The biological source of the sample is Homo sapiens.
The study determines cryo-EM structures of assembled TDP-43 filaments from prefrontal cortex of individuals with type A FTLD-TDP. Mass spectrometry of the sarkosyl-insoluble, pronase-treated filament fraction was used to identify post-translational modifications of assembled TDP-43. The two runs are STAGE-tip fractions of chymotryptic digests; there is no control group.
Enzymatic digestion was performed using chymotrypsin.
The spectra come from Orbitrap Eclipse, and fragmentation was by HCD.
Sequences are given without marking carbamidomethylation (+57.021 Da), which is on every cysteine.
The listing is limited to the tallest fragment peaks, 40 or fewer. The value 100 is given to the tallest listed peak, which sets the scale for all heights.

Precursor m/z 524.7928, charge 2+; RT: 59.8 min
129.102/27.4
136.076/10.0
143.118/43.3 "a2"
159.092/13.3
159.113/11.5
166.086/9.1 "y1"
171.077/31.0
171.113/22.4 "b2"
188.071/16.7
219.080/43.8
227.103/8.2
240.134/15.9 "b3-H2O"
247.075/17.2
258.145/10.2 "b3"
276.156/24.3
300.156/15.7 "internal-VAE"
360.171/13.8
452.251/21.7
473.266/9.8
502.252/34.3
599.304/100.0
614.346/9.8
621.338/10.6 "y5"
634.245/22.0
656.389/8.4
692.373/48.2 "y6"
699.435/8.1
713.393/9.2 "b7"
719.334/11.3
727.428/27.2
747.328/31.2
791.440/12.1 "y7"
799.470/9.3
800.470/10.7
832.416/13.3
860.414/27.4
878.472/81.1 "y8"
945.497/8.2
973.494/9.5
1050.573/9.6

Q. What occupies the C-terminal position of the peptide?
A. F, phenylalanine.

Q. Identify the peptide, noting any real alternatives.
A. AVSVAERVAF 99%

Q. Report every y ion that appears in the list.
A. y1, y5, y6, y7 and y8.

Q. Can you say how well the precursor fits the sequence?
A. Computed m/z 524.7929, giving -0.2 ppm error.

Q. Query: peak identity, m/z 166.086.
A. m/z 166.086, ion y1, the last residue (F), charge 1+.